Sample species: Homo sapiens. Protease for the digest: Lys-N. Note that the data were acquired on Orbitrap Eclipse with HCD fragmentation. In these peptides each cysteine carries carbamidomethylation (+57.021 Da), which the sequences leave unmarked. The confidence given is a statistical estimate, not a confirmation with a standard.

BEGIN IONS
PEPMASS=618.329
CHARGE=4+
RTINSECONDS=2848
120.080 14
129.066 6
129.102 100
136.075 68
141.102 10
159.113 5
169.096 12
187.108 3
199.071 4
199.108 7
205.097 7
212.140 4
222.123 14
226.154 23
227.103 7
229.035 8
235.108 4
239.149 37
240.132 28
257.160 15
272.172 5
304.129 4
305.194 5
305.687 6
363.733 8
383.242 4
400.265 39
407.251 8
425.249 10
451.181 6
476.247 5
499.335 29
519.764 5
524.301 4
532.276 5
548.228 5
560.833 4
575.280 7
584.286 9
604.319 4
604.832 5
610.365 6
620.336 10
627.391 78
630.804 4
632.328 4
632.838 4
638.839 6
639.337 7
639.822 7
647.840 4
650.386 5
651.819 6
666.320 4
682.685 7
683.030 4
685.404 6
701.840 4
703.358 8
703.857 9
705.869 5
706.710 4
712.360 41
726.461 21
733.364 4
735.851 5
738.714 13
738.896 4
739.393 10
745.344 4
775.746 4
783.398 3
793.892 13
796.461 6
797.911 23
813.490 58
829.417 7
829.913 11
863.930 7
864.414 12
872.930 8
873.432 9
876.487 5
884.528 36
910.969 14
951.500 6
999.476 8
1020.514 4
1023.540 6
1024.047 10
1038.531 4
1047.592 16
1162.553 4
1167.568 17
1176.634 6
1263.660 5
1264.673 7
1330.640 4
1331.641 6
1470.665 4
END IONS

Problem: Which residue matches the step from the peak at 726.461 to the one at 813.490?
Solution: Taking the difference yields 87.029, in agreement with serine (S), residue mass 87.032.

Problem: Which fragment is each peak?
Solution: 120.080 is b2-H2O²⁺, 129.102 is y1-H2O, 136.075 is imm Y, 159.113 is int. SV-CO, 169.096 is b3-NH3²⁺, 187.108 is int. SV, 199.108 is int. PE-CO, 226.154 is int. PK, 227.103 is int. PE, 235.108 is int. SF, 239.149 is b2-H2O, 240.132 is b2-NH3, 257.160 is b2, 305.687 is y5-NH3²⁺, 363.733 is y6²⁺, 383.242 is y3-NH3, 400.265 is y3, 407.251 is y7²⁺, 425.249 is b4, 451.181 is int. SFSE, 499.335 is y4, 524.301 is y9²⁺, 532.276 is y14³⁺, 604.319 is b11²⁺, 610.365 is y5-NH3, 620.336 is int. PAPKPE, 627.391 is y5, 632.328 is y11²⁺, 638.839 is b12-H2O²⁺, 639.337 is b12-NH3²⁺, 647.840 is b12²⁺, 650.386 is b6, 682.685 is y18³⁺, 703.358 is b13-H2O²⁺, 703.857 is b13-NH3²⁺, 705.869 is y12²⁺, 712.360 is b13²⁺, 726.461 is y6, 738.714 is y20³⁺, 793.892 is b14²⁺, 796.461 is y7-NH3, 797.911 is y14²⁺, 813.490 is y7, 829.417 is b15²⁺, 829.913 is b15²⁺ M+1, 863.930 is b16-H2O²⁺, 864.414 is b16-NH3²⁺, 872.930 is b16²⁺, 873.432 is b16²⁺ M+1, 876.487 is b8, 884.528 is y8, 910.969 is y16²⁺, 1023.540 is y18²⁺, 1024.047 is y18²⁺ M+1, 1047.592 is y9, 1176.634 is y10, 1263.660 is y11, 1264.673 is y11 M+1

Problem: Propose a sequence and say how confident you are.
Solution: KQPAPKPEPSFSEYASVQVPRK - high, 99%

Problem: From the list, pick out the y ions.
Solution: y3, y4, y5, y6, y7, y8, y9, y10, y11, y12, y14, y16, y18 and y20.

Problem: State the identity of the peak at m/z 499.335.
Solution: m/z 499.335 is due to y4, that is, the last 4 residues (VPRK), charge 1+.

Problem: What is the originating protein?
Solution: Tyrosine-protein phosphatase non-receptor type substrate 1 (SIRPA, P78324), residues 483 to 504.